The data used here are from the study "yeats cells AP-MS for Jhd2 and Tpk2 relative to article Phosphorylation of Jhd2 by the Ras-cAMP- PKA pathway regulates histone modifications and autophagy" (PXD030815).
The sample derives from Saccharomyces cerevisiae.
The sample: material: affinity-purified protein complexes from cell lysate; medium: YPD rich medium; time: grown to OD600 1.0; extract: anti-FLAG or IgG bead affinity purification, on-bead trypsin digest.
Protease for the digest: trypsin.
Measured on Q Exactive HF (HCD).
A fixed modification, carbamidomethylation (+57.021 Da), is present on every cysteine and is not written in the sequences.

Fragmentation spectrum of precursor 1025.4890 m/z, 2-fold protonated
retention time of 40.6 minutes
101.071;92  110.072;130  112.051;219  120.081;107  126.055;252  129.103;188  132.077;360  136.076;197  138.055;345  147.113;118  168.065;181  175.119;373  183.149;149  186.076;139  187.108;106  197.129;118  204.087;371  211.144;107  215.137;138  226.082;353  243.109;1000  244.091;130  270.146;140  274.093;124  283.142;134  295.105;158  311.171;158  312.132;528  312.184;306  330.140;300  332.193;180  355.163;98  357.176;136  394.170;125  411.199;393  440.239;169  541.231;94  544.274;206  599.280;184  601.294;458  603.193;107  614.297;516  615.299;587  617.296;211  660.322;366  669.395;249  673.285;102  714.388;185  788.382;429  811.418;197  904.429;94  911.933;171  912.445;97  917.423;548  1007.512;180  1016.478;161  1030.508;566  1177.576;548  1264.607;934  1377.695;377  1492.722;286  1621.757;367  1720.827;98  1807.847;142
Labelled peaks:
- 175.119: y1
- 440.239: y3
- 660.322: y5
- 788.382: y6
- 917.423: y7
- 1030.508: y8
- 1177.576: y9
- 1264.607: y10
- 1377.695: y11
- 1492.722: y12
- 1621.757: y13
- 1720.827: y14
- 1807.847: y15
- 904.429: y15²⁺
- 243.109: b2
- 330.140: b3
- 673.285: b6
- 226.082: b2-NH3
- 312.132: b3-H2O
- 411.199: b4-H2O
- 541.231: b5-NH3
- 1016.478: precursor-H2O²⁺
- 187.108: int SV
- 101.071: immonium Q
- 110.072: immonium H
- 120.081: immonium F
- 136.076: immonium Y
Match: NQSVEDLSFLEQGYQHR, probability 0.99
Formula: C88H132N26O31
Matched intensity: 53%
Cleavages seen: 13 of 16
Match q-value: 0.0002
Precursor neutral mass: 2048.963 Da
Residues the ladder does not order: N1-Q2, G13-Y14, Q15-H16